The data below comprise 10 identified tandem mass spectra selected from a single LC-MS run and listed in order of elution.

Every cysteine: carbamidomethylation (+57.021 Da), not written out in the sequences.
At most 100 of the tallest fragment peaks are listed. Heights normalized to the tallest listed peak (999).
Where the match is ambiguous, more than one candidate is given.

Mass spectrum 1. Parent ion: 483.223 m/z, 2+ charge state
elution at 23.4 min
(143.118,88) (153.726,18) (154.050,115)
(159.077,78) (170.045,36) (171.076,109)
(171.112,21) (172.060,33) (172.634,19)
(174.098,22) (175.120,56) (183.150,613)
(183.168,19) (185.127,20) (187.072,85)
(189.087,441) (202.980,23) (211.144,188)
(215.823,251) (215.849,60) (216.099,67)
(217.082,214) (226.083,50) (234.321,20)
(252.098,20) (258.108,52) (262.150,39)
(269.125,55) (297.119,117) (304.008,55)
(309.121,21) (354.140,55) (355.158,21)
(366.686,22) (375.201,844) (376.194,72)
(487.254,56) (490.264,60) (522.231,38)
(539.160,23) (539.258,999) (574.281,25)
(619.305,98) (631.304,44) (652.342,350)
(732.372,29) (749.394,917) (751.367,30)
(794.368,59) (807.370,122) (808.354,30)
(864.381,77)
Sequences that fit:
1. TGGMEDVTR	strong, 90%
Modifications: none
Molecular formula: C37H64N12O16S
Calculated mass: 964.4284 Da
Neutral mass: 964.431 Da
Annotated peaks:
159.077  b2
175.120  y1
216.099  b3
490.264  y4
619.305  y5
807.370  y7

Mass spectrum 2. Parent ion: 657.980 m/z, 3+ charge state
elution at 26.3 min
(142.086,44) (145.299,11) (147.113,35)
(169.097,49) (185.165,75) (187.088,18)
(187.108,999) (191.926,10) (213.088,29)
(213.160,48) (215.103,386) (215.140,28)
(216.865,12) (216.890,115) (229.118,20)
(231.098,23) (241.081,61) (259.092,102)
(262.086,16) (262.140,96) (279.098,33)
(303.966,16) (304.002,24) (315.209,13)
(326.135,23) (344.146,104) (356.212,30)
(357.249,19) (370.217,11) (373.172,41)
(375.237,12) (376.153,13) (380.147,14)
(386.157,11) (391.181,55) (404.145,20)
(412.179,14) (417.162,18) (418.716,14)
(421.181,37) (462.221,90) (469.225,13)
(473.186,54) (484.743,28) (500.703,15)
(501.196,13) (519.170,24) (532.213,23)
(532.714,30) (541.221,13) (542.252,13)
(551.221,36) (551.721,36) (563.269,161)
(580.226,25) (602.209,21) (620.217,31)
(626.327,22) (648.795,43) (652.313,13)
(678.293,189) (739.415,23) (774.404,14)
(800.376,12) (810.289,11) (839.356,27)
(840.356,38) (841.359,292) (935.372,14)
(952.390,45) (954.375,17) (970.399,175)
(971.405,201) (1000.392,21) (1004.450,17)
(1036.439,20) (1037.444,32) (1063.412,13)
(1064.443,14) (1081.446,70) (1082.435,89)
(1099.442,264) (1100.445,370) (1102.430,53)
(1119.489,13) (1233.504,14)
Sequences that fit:
1. RKPDEINDDDDSGSAPLK	strong, 90%
Modifications: none
Molecular formula: C80H130N24O34
Calculated mass: 1970.9181 Da
Neutral mass: 1970.918 Da
Annotated peaks:
147.113  y1
357.249  y3
418.716  b7-17^2
484.743  b8^2
542.252  b9^2
551.721  y11-17^2
626.327  b5
652.313  precursor-17^3
739.415  b6
774.404  y8
1004.450  y10
1119.489  y11
1233.504  y12
Looks chimeric with: DVEEYDTAEDK, 2+, precursor 657.27. Ions: b2 215.103, y2 262.140, b3 344.146, y3 391.181, y4 462.221, b4 473.186, y5 563.269, y6 678.293, y7 841.359, y8 970.399, y9 1099.442

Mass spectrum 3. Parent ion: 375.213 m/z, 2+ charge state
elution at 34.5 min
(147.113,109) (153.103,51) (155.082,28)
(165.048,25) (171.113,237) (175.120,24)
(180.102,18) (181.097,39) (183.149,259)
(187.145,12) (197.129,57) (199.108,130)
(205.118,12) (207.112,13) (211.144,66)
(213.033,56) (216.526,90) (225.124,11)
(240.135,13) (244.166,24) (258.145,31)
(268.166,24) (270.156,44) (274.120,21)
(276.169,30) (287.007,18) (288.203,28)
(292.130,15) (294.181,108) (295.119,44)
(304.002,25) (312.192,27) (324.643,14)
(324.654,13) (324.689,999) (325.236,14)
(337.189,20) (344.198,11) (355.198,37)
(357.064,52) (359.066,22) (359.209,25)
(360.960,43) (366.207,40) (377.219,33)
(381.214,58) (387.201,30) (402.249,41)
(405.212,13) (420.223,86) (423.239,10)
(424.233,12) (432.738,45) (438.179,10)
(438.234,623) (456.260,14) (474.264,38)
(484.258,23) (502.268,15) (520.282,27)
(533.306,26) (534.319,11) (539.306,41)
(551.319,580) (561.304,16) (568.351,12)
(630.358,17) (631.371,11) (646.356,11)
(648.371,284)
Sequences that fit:
1. TPIGSFK	very strong, 99%
Modifications: none
Molecular formula: C35H56N8O10
Calculated mass: 748.4119 Da
Neutral mass: 748.411 Da
Annotated peaks:
147.113  y1
171.113  a2
181.097  b2-18
183.149  int(PI-28)
199.108  b2
211.144  int(PI)
240.135  int(IGS-18)
258.145  int(IGS)
268.166  int(PIG)
274.120  int(GSF-18)
276.169  y2-18
292.130  int(GSF)
294.181  y2
312.192  b3
324.689  y6^2
355.198  int(PIGS)
366.207  precursor-18^2
381.214  y3
405.212  int(IGSF)
420.223  y4-18
438.234  y4
502.268  int(PIGSF)
533.306  y5-18
551.319  y5
630.358  y6-18
648.371  y6

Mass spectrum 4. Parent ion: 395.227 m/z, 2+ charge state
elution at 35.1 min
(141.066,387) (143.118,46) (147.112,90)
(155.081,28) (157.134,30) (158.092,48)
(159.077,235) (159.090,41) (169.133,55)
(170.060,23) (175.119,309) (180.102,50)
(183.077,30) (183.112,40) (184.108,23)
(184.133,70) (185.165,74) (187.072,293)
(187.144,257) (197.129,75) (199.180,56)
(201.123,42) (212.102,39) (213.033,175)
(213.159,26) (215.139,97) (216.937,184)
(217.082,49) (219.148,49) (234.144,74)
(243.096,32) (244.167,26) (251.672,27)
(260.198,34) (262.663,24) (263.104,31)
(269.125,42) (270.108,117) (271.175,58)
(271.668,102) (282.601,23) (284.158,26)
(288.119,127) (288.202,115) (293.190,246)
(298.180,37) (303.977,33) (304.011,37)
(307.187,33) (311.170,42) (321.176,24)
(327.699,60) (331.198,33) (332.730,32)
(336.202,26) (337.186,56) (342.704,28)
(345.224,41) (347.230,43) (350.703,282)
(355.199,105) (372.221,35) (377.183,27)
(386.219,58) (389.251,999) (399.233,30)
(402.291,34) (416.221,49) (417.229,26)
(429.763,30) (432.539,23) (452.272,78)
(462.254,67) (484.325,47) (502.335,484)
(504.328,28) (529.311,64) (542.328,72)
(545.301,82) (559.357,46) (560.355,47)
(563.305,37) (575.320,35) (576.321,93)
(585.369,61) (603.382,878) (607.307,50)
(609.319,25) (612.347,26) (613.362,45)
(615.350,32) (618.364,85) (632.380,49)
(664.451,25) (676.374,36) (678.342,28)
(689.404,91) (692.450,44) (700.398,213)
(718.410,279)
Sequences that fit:
1. ADTLTLR	very strong, 99%
Modifications: none
Molecular formula: C33H60N10O12
Calculated mass: 788.4392 Da
Neutral mass: 788.439 Da
Annotated peaks:
158.092  y1-17
159.077  a2
175.119  y1
187.072  b2
187.144  int(TL-28)
197.129  int(TL-18)
215.139  int(TL)
217.082  int(DT)
251.672  y4^2
270.108  b3-18
271.175  y2-17
288.119  b3
288.202  y2
293.190  y5-18^2
350.703  y6-18^2
372.221  y3-17
386.219  precursor-18^2
389.251  y3
484.325  y4-18
502.335  y4
585.369  y5-18
603.382  y5
700.398  y6-18
718.410  y6

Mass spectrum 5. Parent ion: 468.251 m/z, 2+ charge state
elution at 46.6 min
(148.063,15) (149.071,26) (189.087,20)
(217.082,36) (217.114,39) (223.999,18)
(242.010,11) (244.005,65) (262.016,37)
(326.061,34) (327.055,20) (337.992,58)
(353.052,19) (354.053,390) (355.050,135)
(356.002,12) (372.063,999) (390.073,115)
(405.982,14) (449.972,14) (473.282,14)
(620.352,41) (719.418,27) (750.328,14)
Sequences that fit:
1. SEVFGQLR	strong, 90%
Modifications: none
Molecular formula: C41H66N12O13
Calculated mass: 934.4872 Da
Neutral mass: 934.487 Da
Annotated peaks:
189.087  a2
217.082  b2
473.282  y4
620.352  y5
719.418  y6

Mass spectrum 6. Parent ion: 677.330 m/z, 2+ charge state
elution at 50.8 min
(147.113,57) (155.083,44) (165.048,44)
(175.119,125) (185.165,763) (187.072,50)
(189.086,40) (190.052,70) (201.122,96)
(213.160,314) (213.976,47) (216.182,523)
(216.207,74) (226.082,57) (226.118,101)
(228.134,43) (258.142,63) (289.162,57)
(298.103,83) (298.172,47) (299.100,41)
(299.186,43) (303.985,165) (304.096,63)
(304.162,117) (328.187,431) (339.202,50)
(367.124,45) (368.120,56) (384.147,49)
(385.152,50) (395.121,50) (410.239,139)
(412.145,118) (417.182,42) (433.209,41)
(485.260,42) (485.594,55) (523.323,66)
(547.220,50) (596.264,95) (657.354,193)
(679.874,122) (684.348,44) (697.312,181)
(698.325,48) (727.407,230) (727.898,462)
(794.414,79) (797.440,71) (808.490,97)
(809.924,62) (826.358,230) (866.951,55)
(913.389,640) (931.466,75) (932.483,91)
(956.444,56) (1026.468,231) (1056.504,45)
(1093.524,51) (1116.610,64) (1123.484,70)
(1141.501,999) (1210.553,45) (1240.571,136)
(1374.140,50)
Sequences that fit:
1. IVDLSETYEER	very strong, 99%
Modifications: none
Molecular formula: C58H92N14O23
Calculated mass: 1352.6460 Da
Neutral mass: 1352.645 Da
Annotated peaks:
175.119  y1
185.165  a2
201.122  int(LS)
213.160  b2
304.162  y2
328.187  b3
433.209  y3
596.264  y4
697.312  y5
826.358  y6
913.389  y7
1026.468  y8
1123.484  y9-18
1141.501  y9
1240.571  y10

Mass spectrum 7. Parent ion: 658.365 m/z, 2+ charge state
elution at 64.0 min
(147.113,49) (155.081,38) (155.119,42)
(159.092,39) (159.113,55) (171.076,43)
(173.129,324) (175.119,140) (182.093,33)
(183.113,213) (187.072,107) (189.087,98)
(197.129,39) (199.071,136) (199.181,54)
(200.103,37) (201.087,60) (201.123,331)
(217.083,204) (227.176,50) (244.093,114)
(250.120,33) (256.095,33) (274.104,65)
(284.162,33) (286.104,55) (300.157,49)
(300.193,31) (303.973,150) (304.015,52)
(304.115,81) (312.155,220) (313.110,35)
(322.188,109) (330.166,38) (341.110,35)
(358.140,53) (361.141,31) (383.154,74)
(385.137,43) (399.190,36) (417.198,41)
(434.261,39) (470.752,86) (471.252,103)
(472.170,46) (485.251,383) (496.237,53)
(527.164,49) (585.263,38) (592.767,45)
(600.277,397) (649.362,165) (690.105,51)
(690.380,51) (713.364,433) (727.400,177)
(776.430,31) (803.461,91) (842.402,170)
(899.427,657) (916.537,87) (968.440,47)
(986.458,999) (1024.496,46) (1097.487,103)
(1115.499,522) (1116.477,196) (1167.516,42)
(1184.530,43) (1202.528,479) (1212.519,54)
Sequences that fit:
1. QAAEILQQLSSK	strong, 90%
Modifications: none
Molecular formula: C56H98N16O20
Calculated mass: 1314.7143 Da
Neutral mass: 1314.715 Da
Annotated peaks:
147.113  y1
182.093  b2-18
200.103  b2
383.154  b4-17
434.261  y4
496.237  b5-17
649.362  precursor-18^2
690.380  y6
803.461  y7
Looks chimeric with: LSESGELDYFR, 2+, precursor 658.31. Ions: y1 175.119, b2 201.123, y2 322.188, b3 330.166, b4 417.198, y3 485.251, y4 600.277, y5 713.364, y6 842.402, y7 899.427, y8 986.458, y9 1115.499, y10 1202.528

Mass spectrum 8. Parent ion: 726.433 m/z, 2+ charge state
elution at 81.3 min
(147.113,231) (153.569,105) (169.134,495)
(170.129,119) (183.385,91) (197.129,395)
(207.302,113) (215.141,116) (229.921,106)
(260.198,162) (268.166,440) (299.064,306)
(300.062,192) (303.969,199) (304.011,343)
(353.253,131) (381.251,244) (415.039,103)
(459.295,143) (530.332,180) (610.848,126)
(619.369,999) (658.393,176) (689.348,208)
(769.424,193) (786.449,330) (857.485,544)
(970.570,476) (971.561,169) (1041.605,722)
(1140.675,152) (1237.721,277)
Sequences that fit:
1. LTPVALAQQAAQLK	very strong, 99%
Modifications: none
Molecular formula: C65H114N18O19
Calculated mass: 1450.8508 Da
Neutral mass: 1450.851 Da
Annotated peaks:
147.113  y1
197.129  b2-18
215.141  b2
260.198  y2
268.166  int(PVA)
381.251  int(PVAL)
459.295  y4
530.332  y5
619.369  y12^2
658.393  y6
769.424  y7-17
786.449  y7
857.485  y8
970.570  y9
1041.605  y10
1140.675  y11
1237.721  y12

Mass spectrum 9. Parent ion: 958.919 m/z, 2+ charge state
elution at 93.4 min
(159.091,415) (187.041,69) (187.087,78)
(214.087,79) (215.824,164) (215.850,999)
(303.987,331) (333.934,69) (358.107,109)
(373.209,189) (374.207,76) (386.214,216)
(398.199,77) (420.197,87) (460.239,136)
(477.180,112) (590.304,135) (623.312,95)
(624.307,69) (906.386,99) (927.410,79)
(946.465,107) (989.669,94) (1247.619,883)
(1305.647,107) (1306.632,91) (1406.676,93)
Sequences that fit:
1. EMDFM(ox)PGFNLEGFPNR	strong, 85%
2. other	very weak, 15%
Modifications: oxidation on M5
Molecular formula: C85H121N21O26S2
Calculated mass: 1915.8233 Da
Neutral mass: 1915.823 Da
Annotated peaks:
358.107  b3-18
386.214  y3
590.304  y5
624.307  y11^2
946.465  y8
1247.619  y11

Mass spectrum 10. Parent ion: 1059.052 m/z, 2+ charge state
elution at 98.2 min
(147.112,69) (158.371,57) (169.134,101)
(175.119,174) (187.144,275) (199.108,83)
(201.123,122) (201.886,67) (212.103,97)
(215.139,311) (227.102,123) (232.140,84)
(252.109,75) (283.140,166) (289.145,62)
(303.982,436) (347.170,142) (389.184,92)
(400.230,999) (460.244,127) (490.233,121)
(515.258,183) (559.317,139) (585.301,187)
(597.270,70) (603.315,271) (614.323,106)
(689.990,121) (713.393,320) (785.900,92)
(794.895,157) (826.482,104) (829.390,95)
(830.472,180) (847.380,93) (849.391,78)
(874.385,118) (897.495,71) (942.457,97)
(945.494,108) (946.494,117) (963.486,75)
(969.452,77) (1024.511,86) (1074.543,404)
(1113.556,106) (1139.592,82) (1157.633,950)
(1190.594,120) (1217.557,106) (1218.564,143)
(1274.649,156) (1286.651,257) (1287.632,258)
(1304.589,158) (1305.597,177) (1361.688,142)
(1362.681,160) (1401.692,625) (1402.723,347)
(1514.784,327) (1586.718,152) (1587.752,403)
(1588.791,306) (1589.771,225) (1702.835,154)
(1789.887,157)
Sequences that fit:
1. TLISGMIDEPYAIVVDPQR	very strong, 99%
Modifications: none
Molecular formula: C94H153N23O30S
Calculated mass: 2116.0874 Da
Neutral mass: 2116.089 Da
Annotated peaks:
175.119  y1
187.144  a2
199.108  int(EP-28)
201.123  int(IS)
215.139  b2
227.102  int(EP)
389.184  int(ISGM)
400.230  y3
515.258  y4
585.301  b6-18
603.315  b6
614.323  y5
713.393  y6
826.482  y7
942.457  b9-18
1157.633  y10
1286.651  y11
1401.692  y12
1514.784  y13
1702.835  y15
1789.887  y16

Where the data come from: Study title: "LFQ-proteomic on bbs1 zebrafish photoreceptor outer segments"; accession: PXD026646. The sample under study is from Danio rerio. Outer segments isolated from dissected retinae, sucrose gradient enrichment, iST kit digestion (trypsin), iRT spike-in; nanoLC C18 (M-Class) on Q Exactive HF-X, DDA top20 HCD, label-free quantification. Sample conditions: material: photoreceptor outer segments (retina); genotype: bbs1 knockout; time: adult, 5 months; extract: sucrose gradient enriched outer segments. Digestion was done with trypsin. The experiment used HCD for fragmentation.